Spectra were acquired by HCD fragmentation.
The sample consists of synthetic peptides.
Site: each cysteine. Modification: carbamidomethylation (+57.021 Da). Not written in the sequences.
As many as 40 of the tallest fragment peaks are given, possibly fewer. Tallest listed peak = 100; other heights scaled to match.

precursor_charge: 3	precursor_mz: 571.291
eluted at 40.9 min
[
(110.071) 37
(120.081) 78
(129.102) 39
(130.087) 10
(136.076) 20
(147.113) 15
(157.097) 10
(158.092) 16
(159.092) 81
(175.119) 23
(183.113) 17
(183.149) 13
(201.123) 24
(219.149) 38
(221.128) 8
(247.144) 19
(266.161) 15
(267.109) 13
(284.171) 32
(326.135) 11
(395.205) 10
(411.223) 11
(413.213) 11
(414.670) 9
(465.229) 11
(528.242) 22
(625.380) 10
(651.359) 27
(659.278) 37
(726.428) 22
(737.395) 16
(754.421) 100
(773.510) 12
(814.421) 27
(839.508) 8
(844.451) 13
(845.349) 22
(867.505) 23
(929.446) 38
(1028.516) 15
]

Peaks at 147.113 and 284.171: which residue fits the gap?
A gap of 137.058 fits histidine (H), residue mass 137.059.

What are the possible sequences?
NALRVAEIWMDEHK - 99%

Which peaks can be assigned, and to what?
b7+ at 754.421, Imm-W at 159.092, y1-H2O+ at 129.102, y5+ at 659.278, Imm-H at 110.071, y2+ at 284.171, b8+ at 867.505, y4+ at 528.242, a7+ at 726.428, a2+ at 158.092, b7-NH3+ at 737.395, y1+ at 147.113, y2-H2O+ at 266.161, internal EH at 267.109, y3+ at 413.213, y1-NH3+ at 130.087, y3-H2O+ at 395.205, b6+ at 625.380, y6-NH3++ at 414.670, a8+ at 839.508

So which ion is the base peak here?
The m/z 754.421 peak is b7+, meaning the first 7 residues (NALRVAE), charge 1+.

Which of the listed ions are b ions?
b6, b7 and b8.

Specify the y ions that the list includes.
y1, y2, y3, y4 and y5.

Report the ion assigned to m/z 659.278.
m/z: 659.278 | Ion: y5+ | Description: the last 5 residues (MDEHK), charge 1+